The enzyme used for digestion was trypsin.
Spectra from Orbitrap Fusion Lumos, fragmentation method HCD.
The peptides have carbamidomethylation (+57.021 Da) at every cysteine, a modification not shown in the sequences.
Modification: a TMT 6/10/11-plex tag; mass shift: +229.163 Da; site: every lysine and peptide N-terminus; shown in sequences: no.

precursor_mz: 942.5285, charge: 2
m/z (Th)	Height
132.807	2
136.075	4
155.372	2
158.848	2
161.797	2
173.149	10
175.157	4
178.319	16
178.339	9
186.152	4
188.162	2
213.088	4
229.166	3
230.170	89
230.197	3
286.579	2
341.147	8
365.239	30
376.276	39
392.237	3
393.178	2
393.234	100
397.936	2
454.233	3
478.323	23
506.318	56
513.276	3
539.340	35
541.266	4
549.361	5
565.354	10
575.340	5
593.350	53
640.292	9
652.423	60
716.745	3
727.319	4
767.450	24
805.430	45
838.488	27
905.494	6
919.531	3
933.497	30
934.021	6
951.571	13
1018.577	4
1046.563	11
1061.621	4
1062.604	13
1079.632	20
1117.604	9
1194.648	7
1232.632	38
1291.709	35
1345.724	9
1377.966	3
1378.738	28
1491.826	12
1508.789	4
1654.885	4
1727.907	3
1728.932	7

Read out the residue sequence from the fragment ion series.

The precursor sits at m/z 942.5285 with charge 2+, so the neutral mass is 1883.042 Da.

y-ion ladder, read starting at the C-terminus, from H2O plus a proton (19.018):
y1 376.276: +357.258 = K(+229.16)
y2 539.340: +163.064 = Y
y3 652.423: +113.083 = L/I
y4 767.450: +115.027 = D
y5 838.488: +71.038 = A
y6 951.571: +113.083 = L/I
y7 1079.632: +128.061 = Q
y8 1194.648: +115.016 = D
y9 1291.709: +97.061 = P
y10 1378.738: +87.029 = S
y11 1491.826: +113.088 = L/I
Intact peptide (MH+) less the final y ion: 392.22 = Y with the terminal +229.16

b series, read from the N-terminus, starting from a proton (1.007):
b1 393.234: +392.227 = Y with the terminal +229.16
b2 506.318: +113.084 = L/I
b3 593.350: +87.032 = S
b5 805.430: +212.080 = a mass that would fit D + P
b6 933.497: +128.067 = Q
b7 1046.563: +113.066 = L/I
b8 1117.604: +71.041 = A
b9 1232.632: +115.028 = D
b10 1345.724: +113.092 = L/I
b11 1508.789: +163.065 = Y
Subtract the last b ion from the whole peptide (MH+, less water): 357.25 = K(+229.16)

YISPDQLADLYK, calculated mass 1883.045 Da, is the peptide that was matched. The mass differences alone cannot distinguish L from I.

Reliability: 99%
Ion assignments: 393.234 = b1 | 230.170 = tag ion | 652.423 = y3 | 506.318 = b2 | 593.350 = b3 | 805.430 = b5 | 376.276 = y1 | 1232.632 = b9 | 539.340 = y2 | 1291.709 = y9 | 365.239 = a1 | 933.497 = b6 | 1378.738 = y10 | 838.488 = y5 | 767.450 = y4 | 478.323 = a2 | 1079.632 = y7 | 1062.604 = y7-NH3 | 951.571 = y6 | 1491.826 = y11 | 1046.563 = b7 | 565.354 = a3 | 1117.604 = b8 | 640.292 = internal PDQLAD | 1345.724 = b10 | 341.147 = internal PDQ | 1194.648 = y8 | 934.021 = precursor-NH3^2+ | 905.494 = a6 | 575.340 = b3-H2O | 1061.621 = y7-H2O | 1508.789 = b11 | 1018.577 = a7 | 213.088 = internal PD | 136.075 = Y immonium | 454.233 = internal PDQL